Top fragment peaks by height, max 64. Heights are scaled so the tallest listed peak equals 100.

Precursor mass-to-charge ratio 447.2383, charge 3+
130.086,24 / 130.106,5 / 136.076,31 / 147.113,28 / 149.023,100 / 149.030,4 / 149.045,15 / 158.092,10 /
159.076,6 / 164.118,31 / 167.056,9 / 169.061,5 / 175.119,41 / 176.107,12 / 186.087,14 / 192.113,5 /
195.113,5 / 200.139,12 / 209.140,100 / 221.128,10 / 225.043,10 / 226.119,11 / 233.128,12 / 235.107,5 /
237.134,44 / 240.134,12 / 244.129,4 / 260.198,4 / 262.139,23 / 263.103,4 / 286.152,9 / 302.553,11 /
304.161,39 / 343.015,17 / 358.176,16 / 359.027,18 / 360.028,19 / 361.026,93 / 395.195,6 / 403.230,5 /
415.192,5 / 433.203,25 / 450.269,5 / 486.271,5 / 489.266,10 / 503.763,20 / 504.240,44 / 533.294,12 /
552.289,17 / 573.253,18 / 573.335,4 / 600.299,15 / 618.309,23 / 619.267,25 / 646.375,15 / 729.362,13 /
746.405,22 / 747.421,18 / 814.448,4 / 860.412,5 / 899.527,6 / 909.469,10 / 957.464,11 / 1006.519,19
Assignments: y1 at 147.113; y2 at 262.139; y4 at 489.266; y5 at 618.309; y6 at 746.405; y7 at 909.469; y8 at 1006.519; y8++ at 503.763; y9++ at 552.289; b2 at 237.134; y1-NH3 at 130.086; y2-H2O at 244.129; y5-H2O at 600.299; a2 at 209.140; internal PPY at 358.176; internal PPYK at 486.271; immonium Y at 136.076
Call: HVPPYKENIDK
Chance of being right: 0.99
Also possible: n/a
Formula: C61H94N16O18; Explained intensity: 35%; Cleavages seen: 8 of 10

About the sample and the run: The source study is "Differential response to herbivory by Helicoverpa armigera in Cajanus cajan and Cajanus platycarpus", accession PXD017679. Sample from Cajanus cajan. Recorded for this sample: material: leaf. For digestion, trypsin was used. The measurements were made on Q Exactive HF.